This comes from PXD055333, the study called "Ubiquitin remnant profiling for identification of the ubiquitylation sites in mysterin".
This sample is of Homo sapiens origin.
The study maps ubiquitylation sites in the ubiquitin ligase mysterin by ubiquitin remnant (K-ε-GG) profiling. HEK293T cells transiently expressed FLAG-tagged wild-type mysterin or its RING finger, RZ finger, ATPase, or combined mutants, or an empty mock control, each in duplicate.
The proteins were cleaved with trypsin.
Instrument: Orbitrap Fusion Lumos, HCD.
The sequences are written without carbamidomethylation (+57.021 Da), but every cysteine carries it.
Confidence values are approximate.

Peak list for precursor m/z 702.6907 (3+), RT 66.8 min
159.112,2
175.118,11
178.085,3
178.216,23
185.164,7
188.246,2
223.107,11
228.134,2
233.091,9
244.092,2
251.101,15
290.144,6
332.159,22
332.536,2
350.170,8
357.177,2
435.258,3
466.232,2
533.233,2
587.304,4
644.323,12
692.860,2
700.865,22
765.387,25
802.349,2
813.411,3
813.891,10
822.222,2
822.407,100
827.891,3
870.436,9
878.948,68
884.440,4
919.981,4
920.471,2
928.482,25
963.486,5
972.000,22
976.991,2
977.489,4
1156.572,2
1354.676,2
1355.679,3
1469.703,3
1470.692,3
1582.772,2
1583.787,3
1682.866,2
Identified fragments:
- y1, 175.12
- a2, 223.11
- IN internal, 228.13
- b2-H2O, 233.09
- NE internal, 244.09
- b2, 251.10
- y2, 290.14
- b3-H2O, 332.16
- b3, 350.17
- INE internal, 357.18
- y7 2+, 466.23
- y4, 533.23
- y8 2+, 587.30
- y9 2+, 644.32
- y10 2+, 700.87
- y11 2+, 765.39
- y12-NH3 2+, 813.89
- y12 2+, 822.41
- y13-NH3 2+, 870.44
- y13 2+, 878.95
- y14 2+, 928.48
- y15-NH3 2+, 963.49
- y15 2+, 972.00
- y8-NH3, 1156.57
What it could be:
1. YSVINEINK(gg)IRENEDR, probability 0.99
Mods: a diglycine remnant of ubiquitin on K9
Theoretical neutral mass: 2105.0501 Da
Intensity explained: 82%
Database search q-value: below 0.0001
Protein: E3 ubiquitin-protein ligase RNF213 (RNF213, Q63HN8)
Precursor neutral mass: 2105.050 Da
Residues the ladder does not order: I10-E12, N13-E14